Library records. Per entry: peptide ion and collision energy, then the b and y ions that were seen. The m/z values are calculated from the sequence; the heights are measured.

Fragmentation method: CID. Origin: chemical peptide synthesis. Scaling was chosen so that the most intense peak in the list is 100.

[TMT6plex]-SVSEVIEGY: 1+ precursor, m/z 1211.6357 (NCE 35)
416.271|6 [b2] 503.303|7 [b3] 632.345|49 [b4] 731.414|73 [b5]
844.498|66 [b6] 973.540|100 [b7] 1030.562|38 [b8]

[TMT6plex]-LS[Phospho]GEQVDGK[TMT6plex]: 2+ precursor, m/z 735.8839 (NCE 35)
343.254|7 [b1] 376.276|7 [y1] 433.297|100 [y2] 510.253|9 [b2]
548.324|13 [y3] 567.274|2 [b3] 647.393|9 [y4] 696.317|85 [b4]
775.451|14 [y5] 824.375|7 [b5] 904.494|4 [y6] 923.444|10 [b6]
961.515|50 [y7] 1038.471|53 [b7] 1095.492|2 [b8] 1128.514|4 [y8]

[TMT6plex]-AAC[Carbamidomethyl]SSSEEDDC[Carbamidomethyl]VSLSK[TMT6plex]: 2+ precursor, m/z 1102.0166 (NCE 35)
372.244|6 [b2] 376.276|13 [y1] 463.308|26 [y2] 532.275|13 [b3]
576.392|14 [y3] 619.307|8 [b4] 663.424|33 [y4] 706.339|12 [b5]
762.492|12 [y5] 792.867|3 [y12^2+] 793.371|7 [b6] 836.383|2 [y13^2+]
916.398|2 [y14^2+] 922.523|97 [y6] 1037.550|78 [y7] 1051.456|32 [b8]
1152.577|17 [y8] 1166.483|73 [b9] 1281.619|100 [y9] 1410.662|7 [y10]
1441.541|13 [b11] 1497.694|16 [y11] 1540.609|23 [b12] 1584.726|12 [y12]
1627.641|2 [b13] 1671.758|10 [y13] 1740.725|11 [b14] 1827.757|12 [b15]
1831.789|11 [y14] 1902.826|9 [y15]

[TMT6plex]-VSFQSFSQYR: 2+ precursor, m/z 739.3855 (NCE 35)
329.239|29 [b1] 338.182|4 [y2] 416.271|18 [b2] 466.241|4 [y3]
553.273|11 [y4] 563.339|16 [b3] 691.398|37 [b4] 700.341|11 [y5]
778.430|27 [b5] 787.373|27 [y6] 915.432|22 [y7] 925.498|25 [b6]
1012.530|19 [b7] 1062.500|25 [y8] 1140.589|23 [b8] 1149.532|100 [y9]
1303.652|16 [b9]

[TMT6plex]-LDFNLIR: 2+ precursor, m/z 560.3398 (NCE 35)
175.119|15 [y1] 288.203|2 [y2] 343.254|8 [b1] 401.287|3 [y3]
458.281|100 [b2] 515.330|3 [y4] 605.350|5 [b3] 662.398|98 [y5]
719.393|28 [b4] 777.425|18 [y6] 832.477|51 [b5] 945.561|43 [b6]

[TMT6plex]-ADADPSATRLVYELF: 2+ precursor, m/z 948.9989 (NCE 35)
301.207|2 [b1] 416.234|16 [b2] 487.271|4 [b3] 557.788|1 [b9^2+]
602.298|87 [b4] 614.330|2 [b10^2+] 663.864|3 [b11^2+] 745.396|5 [b12^2+]
783.429|3 [y6] 786.383|1 [b6] 809.917|27 [b13^2+] 857.420|4 [b7]
866.459|14 [b14^2+] 939.530|2 [y7] 1040.578|1 [y8] 1295.699|100 [y11]
1326.721|1 [b11] 1410.726|2 [y12] 1481.763|7 [y13] 1596.790|1 [y14]

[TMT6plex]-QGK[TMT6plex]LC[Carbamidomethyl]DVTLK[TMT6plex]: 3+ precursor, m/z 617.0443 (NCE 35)
358.229|4 [b1] 376.276|9 [y1] 386.758|4 [b3^2+] 415.250|1 [b2]
443.300|5 [b4^2+] 489.360|7 [y2] 523.315|6 [b5^2+] 580.829|100 [b6^2+]
590.407|13 [y3] 630.363|8 [b7^2+] 680.887|7 [b8^2+] 689.476|35 [y4]
737.429|7 [b9^2+] 746.452|21 [y9^2+] 804.503|5 [y5] 964.534|3 [y6]
1077.618|2 [y7] 1160.650|2 [b6]

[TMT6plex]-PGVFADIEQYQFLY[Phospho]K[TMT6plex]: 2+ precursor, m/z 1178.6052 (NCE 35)
376.276|67 [y1] 384.244|10 [b2] 483.313|19 [b3] 619.305|76 [y2]
630.381|30 [b4] 649.823|2 [y7^2+] 701.418|18 [b5] 714.344|11 [y8^2+]
732.389|22 [y3] 770.886|19 [y9^2+] 816.445|83 [b6] 828.400|10 [y10^2+]
879.458|38 [y4] 929.529|64 [b7] 937.452|12 [y12^2+] 986.987|16 [y13^2+]
1007.516|34 [y5] 1015.497|29 [y14^2+] 1058.572|100 [b8] 1170.580|10 [y6]
1186.631|22 [b9] 1298.638|8 [y7] 1349.694|44 [b10] 1427.681|21 [y8]
1477.752|30 [b11] 1540.765|51 [y9] 1624.821|30 [b12] 1655.792|21 [y10]
1726.829|9 [y11] 1737.905|25 [b13] 1873.897|8 [y12] 1980.935|10 [b14]

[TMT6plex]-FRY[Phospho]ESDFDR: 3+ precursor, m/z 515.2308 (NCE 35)
175.119|12 [y1] 267.173|2 [b2^2+] 290.146|1 [y2] 377.239|1 [b1]
388.688|2 [b3^2+] 437.214|21 [y3] 453.210|8 [b4^2+] 496.726|2 [b5^2+]
506.176|1 [y7^2+] 552.241|4 [y4] 554.239|60 [b6^2+] 627.773|9 [b7^2+]
639.273|5 [y5] 685.287|100 [b8^2+]

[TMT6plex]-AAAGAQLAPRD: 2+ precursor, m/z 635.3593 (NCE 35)
286.164|4 [y5^2+] 290.146|10 [y2] 301.207|33 [b1] 350.193|3 [y6^2+]
372.244|32 [b2] 387.199|21 [y3] 414.222|2 [y8^2+] 443.282|24 [b3]
458.236|21 [y4] 485.259|7 [y10^2+] 500.303|20 [b4] 568.841|95 [b10^2+]
571.320|30 [y5] 699.378|63 [y6] 770.416|10 [y7] 812.483|51 [b7]
827.437|35 [y8] 883.520|100 [b8] 898.474|47 [y9] 969.511|43 [y10]
980.573|9 [b9]

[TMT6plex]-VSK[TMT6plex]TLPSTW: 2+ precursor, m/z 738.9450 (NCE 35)
306.145|11 [y2] 329.239|9 [b1] 393.177|1 [y3] 416.271|9 [b2]
437.792|34 [b4^2+] 490.230|28 [y4] 494.334|100 [b5^2+] 531.313|2 [y7^2+]
542.860|9 [b6^2+] 586.376|47 [b7^2+] 603.314|5 [y5] 636.900|47 [b8^2+]
773.529|7 [b3] 874.576|16 [b4] 987.660|75 [b5] 1061.619|4 [y7]
1148.651|17 [y8] 1171.745|3 [b7]

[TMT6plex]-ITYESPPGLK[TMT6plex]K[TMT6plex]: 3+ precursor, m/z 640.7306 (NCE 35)
188.642|1 [y1^2+] 343.254|17 [b1] 367.270|3 [y2^2+] 376.276|10 [y1]
423.812|3 [y3^2+] 444.302|10 [b2] 452.323|6 [y4^2+] 500.850|18 [y5^2+]
549.376|100 [y6^2+] 592.892|37 [y7^2+] 607.365|9 [b3] 657.413|7 [y8^2+]
733.534|7 [y2] 736.408|31 [b4] 738.945|15 [y9^2+] 772.958|15 [b10^2+]
789.469|83 [y10^2+] 823.440|30 [b5] 846.618|16 [y3] 903.639|7 [y4]
1000.692|15 [y5] 1074.567|2 [b8] 1097.745|11 [y6] 1184.777|3 [y7]
1187.651|1 [b9]

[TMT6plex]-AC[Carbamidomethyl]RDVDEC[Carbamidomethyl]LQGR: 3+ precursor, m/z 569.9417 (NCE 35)
175.119|2 [y1] 232.140|2 [y2] 301.207|2 [b1] 309.173|3 [b3^2+]
360.199|4 [y3] 366.687|22 [b4^2+] 416.221|3 [b5^2+] 439.195|2 [y7^2+]
461.238|4 [b2] 473.283|9 [y4] 473.734|100 [b6^2+] 538.256|15 [b7^2+]
546.243|3 [y9^2+] 617.339|1 [b3] 618.271|15 [b8^2+] 624.294|2 [y10^2+]
633.314|16 [y5] 674.813|8 [b9^2+] 704.309|2 [y11^2+] 732.366|1 [b4]
738.842|17 [b10^2+] 762.356|49 [y6] 767.353|9 [b11^2+] 877.383|7 [y7]
976.452|6 [y8] 1091.479|2 [y9]

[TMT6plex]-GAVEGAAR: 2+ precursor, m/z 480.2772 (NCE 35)
175.119|33 [y1] 246.156|6 [y2] 287.192|7 [b1] 301.666|4 [y6^2+]
317.193|7 [y3] 337.185|1 [y7^2+] 358.229|22 [b2] 374.215|100 [y4]
457.297|40 [b3] 503.257|10 [y5] 586.340|95 [b4] 602.326|15 [y6]
643.361|33 [b5] 673.363|8 [y7] 714.398|51 [b6] 785.435|54 [b7]